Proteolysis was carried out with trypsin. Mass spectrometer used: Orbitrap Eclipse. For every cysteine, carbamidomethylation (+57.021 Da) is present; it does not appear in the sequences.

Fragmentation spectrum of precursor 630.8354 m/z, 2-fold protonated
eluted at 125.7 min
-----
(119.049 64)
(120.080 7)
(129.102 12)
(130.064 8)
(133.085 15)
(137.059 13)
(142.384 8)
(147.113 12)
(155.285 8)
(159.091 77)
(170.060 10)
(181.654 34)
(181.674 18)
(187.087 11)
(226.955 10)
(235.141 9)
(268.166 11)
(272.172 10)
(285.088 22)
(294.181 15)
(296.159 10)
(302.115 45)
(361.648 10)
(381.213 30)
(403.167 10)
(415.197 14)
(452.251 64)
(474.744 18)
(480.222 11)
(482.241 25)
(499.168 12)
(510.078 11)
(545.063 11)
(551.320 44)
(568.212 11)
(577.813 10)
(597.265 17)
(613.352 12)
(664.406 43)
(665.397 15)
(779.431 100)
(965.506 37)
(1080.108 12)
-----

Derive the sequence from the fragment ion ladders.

Neutral mass 1259.656 Da (precursor m/z 630.8354, 2+).

The y ladder begins at 19.018 (water plus a proton) and is read from the C-terminus:
y1 147.113: +128.095 = K
y2 294.181: +147.068 = F
y3 381.213: +87.032 = S
y4 452.251: +71.038 = A
y5 551.320: +99.069 = V
y6 664.406: +113.086 = L/I
y7 779.431: +115.025 = D
y8 965.506: +186.075 = W
From the last y ion to the intact peptide (MH+): 295.16 = a gap, left open

From the N-terminus, the b series, with one proton (1.007) as its origin:
b 296.159: +295.152 = a gap, left open
b 482.241: +186.082 = W
b 597.265: +115.024 = D

Partial sequence: [gap 295.152]WDLVASFK. L stands for leucine or isoleucine, which have the same mass.

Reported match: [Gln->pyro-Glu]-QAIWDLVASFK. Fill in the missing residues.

The gap of 295.152 is [Gln->pyro-Glu]-QAI, calculated 295.153.
Its calculated mass is 1259.655 Da, and the precursor gives 1259.656.

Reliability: confident
Labelled peaks: [(120.080, "immonium F"), (129.102, "y1-H2O"), (147.113, "y1"), (159.091, "immonium W"), (268.166, "a3"), (294.181, "y2"), (296.159, "b3"), (302.115, "internal WD"), (381.213, "y3"), (415.197, "internal IWD"), (452.251, "y4"), (474.744, "y8-NH3²⁺"), (482.241, "b4"), (551.320, "y5"), (597.265, "b5"), (664.406, "y6"), (779.431, "y7"), (965.506, "y8")]